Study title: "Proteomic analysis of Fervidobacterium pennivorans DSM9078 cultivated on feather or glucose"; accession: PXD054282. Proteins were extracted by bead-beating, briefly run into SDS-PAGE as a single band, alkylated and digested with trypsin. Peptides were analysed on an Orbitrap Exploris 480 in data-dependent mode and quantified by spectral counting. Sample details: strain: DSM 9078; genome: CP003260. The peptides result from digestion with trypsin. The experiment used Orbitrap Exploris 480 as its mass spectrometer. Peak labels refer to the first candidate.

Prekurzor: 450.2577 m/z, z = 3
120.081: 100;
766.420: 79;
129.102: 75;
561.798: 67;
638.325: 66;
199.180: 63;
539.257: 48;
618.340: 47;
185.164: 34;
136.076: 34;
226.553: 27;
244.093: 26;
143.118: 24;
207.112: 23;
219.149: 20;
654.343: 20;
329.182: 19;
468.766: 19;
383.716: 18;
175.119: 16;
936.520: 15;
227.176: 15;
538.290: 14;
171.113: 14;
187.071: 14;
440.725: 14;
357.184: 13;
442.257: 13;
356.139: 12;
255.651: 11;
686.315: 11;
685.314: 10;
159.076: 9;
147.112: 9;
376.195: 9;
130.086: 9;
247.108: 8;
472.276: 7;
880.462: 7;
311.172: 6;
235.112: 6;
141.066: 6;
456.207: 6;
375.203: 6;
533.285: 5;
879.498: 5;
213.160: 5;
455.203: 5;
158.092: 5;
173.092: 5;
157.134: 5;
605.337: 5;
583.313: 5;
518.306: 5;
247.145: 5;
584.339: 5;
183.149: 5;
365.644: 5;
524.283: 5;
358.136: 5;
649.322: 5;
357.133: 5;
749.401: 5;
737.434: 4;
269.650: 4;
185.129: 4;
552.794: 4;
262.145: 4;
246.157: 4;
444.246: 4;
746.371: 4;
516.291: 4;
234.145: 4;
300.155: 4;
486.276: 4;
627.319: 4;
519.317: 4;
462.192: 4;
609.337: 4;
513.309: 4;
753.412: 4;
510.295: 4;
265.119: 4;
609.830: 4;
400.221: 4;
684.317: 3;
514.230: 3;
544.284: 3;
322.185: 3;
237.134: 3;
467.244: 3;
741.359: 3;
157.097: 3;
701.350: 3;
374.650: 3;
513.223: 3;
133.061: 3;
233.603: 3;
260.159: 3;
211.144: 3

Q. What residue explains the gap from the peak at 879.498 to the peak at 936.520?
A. Difference 57.022, in line with glycine (G) (residue mass 57.021).

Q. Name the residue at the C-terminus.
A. R = arginine.

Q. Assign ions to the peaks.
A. 175.119 is y1, 376.195 is y3, 539.257 is y4, 638.325 is y5, 766.420 is y6, 383.716 is y6(2+), 879.498 is y7, 936.520 is y8, 468.766 is y8(2+), 533.285 is y9(2+), 561.798 is y10(2+), 618.340 is y11(2+), 227.176 is b2, 158.092 is y1-NH3, 375.203 is y6-NH3(2+), 524.283 is y9-H2O(2+), 552.794 is y10-H2O(2+), 609.337 is y11-H2O(2+), 609.830 is y11-NH3(2+), 199.180 is a2, 143.118 is int. LG-CO, 159.076 is int. GE-CO, 171.113 is int. LG, 187.071 is int. GE, 244.093 is int. GEG, 300.155 is int. LGE, 136.076 is imm Y

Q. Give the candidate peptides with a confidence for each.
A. ILGEGIKVYNSR - 0.99

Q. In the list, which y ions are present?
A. y1, y3, y4, y5, y6, y7, y8, y9, y10 and y11.